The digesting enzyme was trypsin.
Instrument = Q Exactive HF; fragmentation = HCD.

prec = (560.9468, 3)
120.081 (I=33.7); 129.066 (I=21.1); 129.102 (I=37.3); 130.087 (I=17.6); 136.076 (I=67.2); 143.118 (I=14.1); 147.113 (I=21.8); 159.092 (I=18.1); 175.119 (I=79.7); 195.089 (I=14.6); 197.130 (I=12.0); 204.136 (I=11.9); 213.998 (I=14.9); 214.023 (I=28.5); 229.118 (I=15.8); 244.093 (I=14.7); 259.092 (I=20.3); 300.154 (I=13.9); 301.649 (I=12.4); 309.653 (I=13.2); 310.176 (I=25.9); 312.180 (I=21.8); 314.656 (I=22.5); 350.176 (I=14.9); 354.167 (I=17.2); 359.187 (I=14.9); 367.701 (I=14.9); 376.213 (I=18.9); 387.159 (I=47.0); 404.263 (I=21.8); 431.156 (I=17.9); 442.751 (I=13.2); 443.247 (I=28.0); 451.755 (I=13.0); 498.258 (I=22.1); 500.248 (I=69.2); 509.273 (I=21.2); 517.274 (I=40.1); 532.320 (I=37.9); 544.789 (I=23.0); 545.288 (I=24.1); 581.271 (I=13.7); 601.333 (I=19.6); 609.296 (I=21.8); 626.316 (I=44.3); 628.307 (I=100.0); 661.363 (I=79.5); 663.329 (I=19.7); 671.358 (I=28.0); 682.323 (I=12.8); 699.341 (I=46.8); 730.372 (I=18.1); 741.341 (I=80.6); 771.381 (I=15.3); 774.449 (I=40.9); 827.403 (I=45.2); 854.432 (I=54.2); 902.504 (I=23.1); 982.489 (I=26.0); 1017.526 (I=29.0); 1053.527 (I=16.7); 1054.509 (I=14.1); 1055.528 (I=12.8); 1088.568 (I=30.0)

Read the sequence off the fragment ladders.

Precursor m/z = 560.9468, charge = 3+, neutral mass = 1679.819 Da.

Series: y; read from: C-terminus; start: water plus a proton (19.018):
y1 175.119: +156.101 = R
y2 312.180: +137.061 = H
y3 498.258: +186.078 = W
y4 626.316: +128.058 = Q
y5 741.341: +115.025 = D
y6 854.432: +113.091 = L/I
y7 982.489: +128.057 = Q
y8 1053.527: +71.038 = A
Spacing between the final y ion and MH+: 627.30 = an unread stretch

b series read N-terminus first; origin at a proton (1.007):
b(n) 387.159: +386.152 = an unread stretch
b(n) 500.248: +113.089 = L/I
b(n) 628.307: +128.059 = Q
b(n) 699.341: +71.034 = A
b(n) 827.403: +128.062 = Q
b(n) 1055.528: +228.125 = a gap, perhaps D + L/I, or E + V

Putting the steps together: {386.152}LQAQLDQWHR. This is not a full sequence. L stands for leucine or isoleucine, which have the same mass.

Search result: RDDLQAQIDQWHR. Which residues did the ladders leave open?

386.152: RDD, 386.155 by calculation
Total: 1679.813 Da calculated, 1679.819 Da from the precursor.

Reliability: almost certain, 99%
Interpreted peaks:
Imm-W: 159.092
y1: 175.119
int DL: 229.118
int DQ: 244.093
y2: 312.180
b5++: 314.656
b6++: 350.176
b3: 387.159
y3: 498.258
b4: 500.248
y4-NH3: 609.296
y4: 626.316
b5: 628.307
b6-NH3: 682.323
b6: 699.341
y5: 741.341
b7: 827.403
y6: 854.432
y7: 982.489
y8: 1053.527
b9: 1055.528